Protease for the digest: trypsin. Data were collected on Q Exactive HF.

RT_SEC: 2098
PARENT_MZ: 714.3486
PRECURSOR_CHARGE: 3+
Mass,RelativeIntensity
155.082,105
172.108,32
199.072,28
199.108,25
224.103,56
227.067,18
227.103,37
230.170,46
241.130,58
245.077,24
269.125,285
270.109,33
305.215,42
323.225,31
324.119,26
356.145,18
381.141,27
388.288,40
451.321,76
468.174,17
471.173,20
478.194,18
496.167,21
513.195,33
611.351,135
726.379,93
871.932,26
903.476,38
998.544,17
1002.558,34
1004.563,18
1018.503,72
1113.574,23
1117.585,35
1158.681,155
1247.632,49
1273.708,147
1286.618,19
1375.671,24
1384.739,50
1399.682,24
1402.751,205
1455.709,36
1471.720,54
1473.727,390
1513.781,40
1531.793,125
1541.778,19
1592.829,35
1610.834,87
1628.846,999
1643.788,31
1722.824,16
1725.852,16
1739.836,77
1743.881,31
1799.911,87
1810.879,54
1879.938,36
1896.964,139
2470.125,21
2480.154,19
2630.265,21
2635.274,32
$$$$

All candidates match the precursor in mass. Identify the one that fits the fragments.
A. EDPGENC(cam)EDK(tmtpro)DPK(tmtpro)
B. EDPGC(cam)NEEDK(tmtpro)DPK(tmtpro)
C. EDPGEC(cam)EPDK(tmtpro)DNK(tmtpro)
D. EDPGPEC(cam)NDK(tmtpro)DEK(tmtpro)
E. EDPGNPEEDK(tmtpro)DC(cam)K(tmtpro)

Answer: E

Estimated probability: 0.99
Peak identities: 1628.846 y8, 269.125 int. PGN, 1402.751 y6, 1158.681 y4, 1273.708 y5, 1896.964 y11, 611.351 y2, 1531.793 y7, 155.082 int. PG, 726.379 y3, 1610.834 y8-H2O, 1799.911 y10, 451.321 y1, 1018.503 int. PEEDK(tmtpro)D, 1384.739 y6-H2O, 305.215 cleaved tag, 1513.781 y7-H2O, 903.476 int. PEEDK(tmtpro), 227.103 int. PE, 1879.938 y11-NH3, 270.109 int. DPG, 513.195 b5, 381.141 b4-H2O, 324.119 b3-H2O, 199.108 int. PE-CO, 245.077 b2, 496.167 b5-NH3, 471.173 int. PEED, 356.145 int. PEE, 227.067 b2-H2O, 1725.852 y9-NH3